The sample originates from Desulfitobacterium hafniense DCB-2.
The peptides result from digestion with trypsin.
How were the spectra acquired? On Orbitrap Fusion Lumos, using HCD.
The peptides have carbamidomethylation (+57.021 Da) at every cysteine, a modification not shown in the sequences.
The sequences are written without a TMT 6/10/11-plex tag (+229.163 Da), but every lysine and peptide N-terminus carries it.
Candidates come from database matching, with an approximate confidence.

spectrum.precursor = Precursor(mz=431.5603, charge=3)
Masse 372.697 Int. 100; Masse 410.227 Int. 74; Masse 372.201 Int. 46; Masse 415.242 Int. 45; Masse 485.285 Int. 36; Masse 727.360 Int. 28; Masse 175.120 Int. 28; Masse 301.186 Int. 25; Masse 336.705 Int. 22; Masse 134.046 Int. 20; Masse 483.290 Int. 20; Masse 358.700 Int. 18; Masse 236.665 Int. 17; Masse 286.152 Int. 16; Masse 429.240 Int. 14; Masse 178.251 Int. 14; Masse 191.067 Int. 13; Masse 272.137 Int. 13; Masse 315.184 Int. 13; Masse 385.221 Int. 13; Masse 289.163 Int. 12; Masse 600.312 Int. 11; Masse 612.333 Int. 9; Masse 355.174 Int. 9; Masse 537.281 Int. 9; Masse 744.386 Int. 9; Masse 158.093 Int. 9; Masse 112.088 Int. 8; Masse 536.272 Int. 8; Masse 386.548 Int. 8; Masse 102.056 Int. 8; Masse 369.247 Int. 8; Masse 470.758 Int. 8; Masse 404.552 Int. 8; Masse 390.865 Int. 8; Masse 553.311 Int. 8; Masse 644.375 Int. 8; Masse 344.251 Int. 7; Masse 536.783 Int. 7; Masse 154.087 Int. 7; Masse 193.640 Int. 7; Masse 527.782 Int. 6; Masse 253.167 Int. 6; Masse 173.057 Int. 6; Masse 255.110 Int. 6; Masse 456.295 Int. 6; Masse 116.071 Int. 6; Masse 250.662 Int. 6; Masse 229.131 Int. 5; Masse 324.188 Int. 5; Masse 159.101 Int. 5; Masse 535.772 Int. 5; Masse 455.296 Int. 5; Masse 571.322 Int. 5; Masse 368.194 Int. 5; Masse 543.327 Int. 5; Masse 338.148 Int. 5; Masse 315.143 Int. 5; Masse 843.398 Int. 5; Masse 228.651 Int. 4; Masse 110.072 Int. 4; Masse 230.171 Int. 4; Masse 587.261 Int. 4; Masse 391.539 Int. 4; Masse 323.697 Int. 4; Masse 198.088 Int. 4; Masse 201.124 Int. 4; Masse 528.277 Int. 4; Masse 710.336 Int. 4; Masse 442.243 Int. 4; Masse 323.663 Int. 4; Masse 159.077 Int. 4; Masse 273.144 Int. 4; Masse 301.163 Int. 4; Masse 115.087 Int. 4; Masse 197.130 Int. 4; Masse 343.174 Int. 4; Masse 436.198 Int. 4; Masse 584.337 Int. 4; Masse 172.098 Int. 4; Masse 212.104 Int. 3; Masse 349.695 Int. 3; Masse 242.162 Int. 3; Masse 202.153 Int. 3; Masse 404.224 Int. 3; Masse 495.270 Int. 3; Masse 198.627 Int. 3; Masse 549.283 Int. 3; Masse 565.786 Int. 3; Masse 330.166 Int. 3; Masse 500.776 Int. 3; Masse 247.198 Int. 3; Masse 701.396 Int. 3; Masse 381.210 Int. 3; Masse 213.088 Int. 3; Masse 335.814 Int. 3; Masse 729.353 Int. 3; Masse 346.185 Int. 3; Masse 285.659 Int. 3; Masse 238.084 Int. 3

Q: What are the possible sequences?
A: RNEDIM(+15.99)NR
Confidence: confident

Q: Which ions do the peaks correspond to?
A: 175.120 (y1) | 289.163 (y2) | 436.198 (y3) | 549.283 (y4) | 193.640 (b1++) | 250.662 (b2++) | 315.184 (b3++) | 744.386 (b4) | 372.697 (b4++) | 429.240 (b5++) | 158.093 (y1-NH3) | 272.137 (y2-NH3) | 372.201 (y3-CH4SO) | 485.285 (y4-CH4SO) | 600.312 (y5-CH4SO) | 729.353 (y6-CH4SO) | 843.398 (y7-CH4SO) | 483.290 (b2-NH3) | 612.333 (b3-NH3) | 727.360 (b4-NH3) | 410.227 (precursor-CH4SO+++) | 102.056 (imm. E) | 112.088 (imm. R-NH3) | 230.171 (tag ion)